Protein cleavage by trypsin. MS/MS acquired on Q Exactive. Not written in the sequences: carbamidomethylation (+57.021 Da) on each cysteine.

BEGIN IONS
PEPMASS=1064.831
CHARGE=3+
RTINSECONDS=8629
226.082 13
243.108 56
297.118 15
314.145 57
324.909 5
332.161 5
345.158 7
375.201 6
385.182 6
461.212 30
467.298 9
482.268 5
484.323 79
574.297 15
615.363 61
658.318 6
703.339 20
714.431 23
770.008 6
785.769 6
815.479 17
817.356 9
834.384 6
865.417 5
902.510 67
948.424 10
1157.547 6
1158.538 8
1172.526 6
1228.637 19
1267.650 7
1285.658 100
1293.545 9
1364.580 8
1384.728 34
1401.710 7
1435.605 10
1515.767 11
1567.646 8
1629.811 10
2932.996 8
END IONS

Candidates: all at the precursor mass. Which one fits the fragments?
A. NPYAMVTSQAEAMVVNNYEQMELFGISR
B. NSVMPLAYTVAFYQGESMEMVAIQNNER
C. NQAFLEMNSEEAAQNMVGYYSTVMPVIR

(C)
Looking at matched b and y ions, we get 0 for A, 0 for B and 20 for C.

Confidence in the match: confident, 99%
Interpreted peaks: 226.082 = b2-NH3, 243.108 = b2, 297.118 = b3-NH3, 314.145 = b3, 332.161 = internal TVM, 345.158 = internal NMV, 385.182 = internal AAQN, 461.212 = b4, 467.298 = y4-NH3, 484.323 = y4, 574.297 = b5, 615.363 = y5, 703.339 = b6, 714.431 = y6, 815.479 = y7, 817.356 = b7-NH3, 834.384 = b7, 902.510 = y8, 948.424 = b8, 1228.637 = y10, 1267.650 = y11-H2O, 1285.658 = y11, 1293.545 = b11, 1364.580 = b12, 1384.728 = y12, 1435.605 = b13, 1515.767 = y13, 1629.811 = y14